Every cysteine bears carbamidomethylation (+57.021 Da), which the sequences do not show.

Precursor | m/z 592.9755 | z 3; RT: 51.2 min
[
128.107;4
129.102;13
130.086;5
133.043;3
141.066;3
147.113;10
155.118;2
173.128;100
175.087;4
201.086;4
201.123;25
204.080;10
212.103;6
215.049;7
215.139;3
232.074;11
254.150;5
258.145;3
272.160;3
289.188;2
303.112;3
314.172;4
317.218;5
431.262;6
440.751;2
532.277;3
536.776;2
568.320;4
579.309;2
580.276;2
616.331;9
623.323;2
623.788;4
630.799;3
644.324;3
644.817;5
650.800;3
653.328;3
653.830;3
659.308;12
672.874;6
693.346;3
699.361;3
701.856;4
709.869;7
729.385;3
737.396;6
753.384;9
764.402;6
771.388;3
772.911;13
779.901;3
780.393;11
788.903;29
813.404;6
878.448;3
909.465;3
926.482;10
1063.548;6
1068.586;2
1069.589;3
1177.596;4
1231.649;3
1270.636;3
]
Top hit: TVASLQNHLNMHNGIK (99%)
Modified residues: none; Formula: C75H125N25O23S; Error: -3.0 ppm; Explained intensity: 62%; Backbone bonds with an ion: 13 of 15; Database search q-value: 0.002; Organism: Trichoplusia ni; Residues the ladder does not order: T1-V2, G14-I15
Peak annotations: 129.10 y1-H2O; 130.09 y1-NH3; 147.11 y1; 173.13 a2; 201.12 b2; 254.15 b3-H2O; 258.15 int. VAS; 272.16 b3; 317.22 y3; 431.26 y4; 532.28 y9²⁺; 568.32 y5; 644.82 y11-NH3²⁺; 653.33 y11²⁺; 653.83 y11²⁺+i; 699.36 y6; 709.87 y12²⁺; 753.38 y13²⁺; 779.90 y14-H2O²⁺; 780.39 y14-NH3²⁺; 788.90 y14²⁺; 813.40 y7; 909.47 y8-NH3; 926.48 y8; 1063.55 y9; 1177.60 y10

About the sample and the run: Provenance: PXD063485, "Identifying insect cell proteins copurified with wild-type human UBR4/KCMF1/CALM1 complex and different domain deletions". Source organism: Trichoplusia ni. Sample conditions: strain: High Five cells; material: purified recombinant human UBR4/KCMF1/CALM1 complex with copurified insect proteins; extract: HisTrap affinity and size-exclusion purification. Protein cleavage by trypsin. Peptides were fragmented with HCD and the spectra were recorded on Orbitrap Exploris 480.